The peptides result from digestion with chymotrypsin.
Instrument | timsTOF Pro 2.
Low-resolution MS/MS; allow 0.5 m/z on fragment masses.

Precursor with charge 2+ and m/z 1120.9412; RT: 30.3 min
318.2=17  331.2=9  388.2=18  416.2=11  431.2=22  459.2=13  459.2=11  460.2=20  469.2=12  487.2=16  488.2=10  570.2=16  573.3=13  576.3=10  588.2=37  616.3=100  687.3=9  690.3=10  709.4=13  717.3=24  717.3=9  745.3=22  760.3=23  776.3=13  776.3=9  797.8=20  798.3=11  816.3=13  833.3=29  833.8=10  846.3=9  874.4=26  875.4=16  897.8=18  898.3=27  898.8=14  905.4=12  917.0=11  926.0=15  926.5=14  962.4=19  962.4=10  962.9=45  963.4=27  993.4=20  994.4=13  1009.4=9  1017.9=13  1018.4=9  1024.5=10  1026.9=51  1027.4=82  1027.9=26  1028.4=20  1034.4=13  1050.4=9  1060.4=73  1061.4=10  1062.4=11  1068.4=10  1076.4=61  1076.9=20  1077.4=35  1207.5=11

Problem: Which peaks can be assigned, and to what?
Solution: 318.2 is y3 | 576.3 is y5 | 776.3 is y7 | 905.4 is y8 | 1034.4 is y9 | 416.2 is b4 | 487.2 is b5 | 616.3 is b6 | 745.3 is b7 | 874.4 is b8 | 1060.4 is b10 | 1207.5 is b11 | 469.2 is b5-H2O | 388.2 is a4 | 459.2 is a5 | 588.2 is a6 | 717.3 is a7 | 846.3 is a8 | 875.4 is b8 iso1 | 1061.4 is b10 iso1

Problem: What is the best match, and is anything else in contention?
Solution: QDATAEEEGEFEEEAEEEVA (0.99)

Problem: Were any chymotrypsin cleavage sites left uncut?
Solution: 1; cleavage was missed after F11.